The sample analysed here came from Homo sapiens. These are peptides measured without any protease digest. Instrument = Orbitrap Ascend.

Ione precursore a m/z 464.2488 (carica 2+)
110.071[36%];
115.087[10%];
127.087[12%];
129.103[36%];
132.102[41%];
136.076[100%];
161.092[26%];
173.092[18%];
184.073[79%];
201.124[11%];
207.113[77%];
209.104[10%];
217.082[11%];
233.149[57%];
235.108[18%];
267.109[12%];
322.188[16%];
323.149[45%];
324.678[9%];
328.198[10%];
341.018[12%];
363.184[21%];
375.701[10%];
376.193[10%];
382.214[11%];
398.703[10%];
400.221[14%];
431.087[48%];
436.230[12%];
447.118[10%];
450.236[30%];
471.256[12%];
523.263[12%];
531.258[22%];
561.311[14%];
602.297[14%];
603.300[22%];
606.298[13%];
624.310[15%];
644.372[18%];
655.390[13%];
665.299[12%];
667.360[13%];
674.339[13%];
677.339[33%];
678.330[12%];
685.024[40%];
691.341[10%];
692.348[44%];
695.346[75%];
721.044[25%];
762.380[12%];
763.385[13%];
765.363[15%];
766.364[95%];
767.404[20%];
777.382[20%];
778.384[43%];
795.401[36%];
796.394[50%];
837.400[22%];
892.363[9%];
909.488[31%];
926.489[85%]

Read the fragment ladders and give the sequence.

Converting the precursor at m/z 464.2488 (2+) to neutral mass gives 926.483 Da.

b series, reading in from the N-terminus, initial value a proton (1.007):
b ion 322.188: +321.181 = unidentified residues
b ion 436.230: +114.042 = N
b ion 523.263: +87.033 = S
b ion 624.310: +101.047 = T
b ion 695.346: +71.036 = A
b ion 796.394: +101.048 = T
Last b -> MH+ - H2O (whole peptide): 113.09 = L/I

These singly charged ions give only part of the sequence: <gap 321.181>NSTATL. Mass does not tell L from I, so L stands for either.

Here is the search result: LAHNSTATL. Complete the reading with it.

LAH weighs 321.180, for the gap of 321.181.
Whole peptide: calculated 926.482 Da, measured 926.483.

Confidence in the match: 0.99
Ion assignments: b7 (695.346), y2 (233.149), b8 (796.394), internal AHN (323.149), b8-H2O (778.384), y1 (132.102), immonium H (110.071), b7-H2O (677.339), y7-H2O^2 (363.184), b3 (322.188), b6 (624.310), b4 (436.230), b5 (523.263), b8^2 (398.703)